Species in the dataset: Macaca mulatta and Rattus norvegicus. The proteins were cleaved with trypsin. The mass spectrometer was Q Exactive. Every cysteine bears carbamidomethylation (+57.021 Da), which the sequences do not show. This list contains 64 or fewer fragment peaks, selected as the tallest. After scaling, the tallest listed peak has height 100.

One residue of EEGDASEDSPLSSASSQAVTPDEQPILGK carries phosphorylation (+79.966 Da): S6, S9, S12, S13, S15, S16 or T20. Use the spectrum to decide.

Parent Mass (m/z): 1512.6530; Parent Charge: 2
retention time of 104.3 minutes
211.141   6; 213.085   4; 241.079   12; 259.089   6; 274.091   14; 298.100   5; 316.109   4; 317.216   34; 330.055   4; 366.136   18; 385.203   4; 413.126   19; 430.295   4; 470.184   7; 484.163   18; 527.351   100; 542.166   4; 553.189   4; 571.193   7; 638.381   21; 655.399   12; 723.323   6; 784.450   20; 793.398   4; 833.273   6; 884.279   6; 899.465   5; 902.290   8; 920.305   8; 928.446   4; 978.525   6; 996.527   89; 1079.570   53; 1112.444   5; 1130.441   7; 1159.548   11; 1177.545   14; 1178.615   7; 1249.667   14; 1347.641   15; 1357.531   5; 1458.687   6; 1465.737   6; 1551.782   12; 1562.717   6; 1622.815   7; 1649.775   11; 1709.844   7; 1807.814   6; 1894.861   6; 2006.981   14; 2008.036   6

Assigned site T20: EEGDASEDSPLSSASSQAVT(+79.97)PDEQPILGK. When tested against y10 at 1177.545 and y12 at 1347.641, the placement at T20 holds and the placement at S16 does not. Ion evidence (y10 at 1177.545, y12 at 1347.641 and y14 at 1562.717) fits T20, not S15. y10 at 1177.545, y12 at 1347.641 and y15 at 1649.775 can be explained by T20 but not by S13.

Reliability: strong, 90%
Peak identities:
- 527.351: y5
- 996.527: y9
- 1079.570: y10-H3PO4
- 317.216: y3
- 638.381: y6-NH3
- 784.450: y7
- 413.126: b4-H2O
- 484.163: b5-H2O
- 1347.641: y12
- 1249.667: y12-H3PO4
- 1177.545: y10
- 241.079: b2-H2O
- 1551.782: y15-H3PO4
- 655.399: y6
- 1649.775: y15
- 1159.548: y10-H2O
- 902.290: b9-H2O
- 920.305: b9
- 1178.615: y11-H3PO4
- 1622.815: y16-H3PO4
- 470.184: int PDEQ
- 1709.844: y17-H3PO4
- 571.193: b6-H2O
- 1130.441: b11
- 211.141: int PL
- 1894.861: y18
- 1562.717: y14
- 833.273: b8
- 1458.687: y13-NH3
- 978.525: y9-H2O
- 1807.814: y17
- 259.089: b2
- 298.100: b3-H2O
- 899.465: y8
- 1357.531: b14-H2O
- 1112.444: b11-H2O
- 430.295: y4
- 213.085: int PD
- 385.203: int SPLS
- 316.109: b3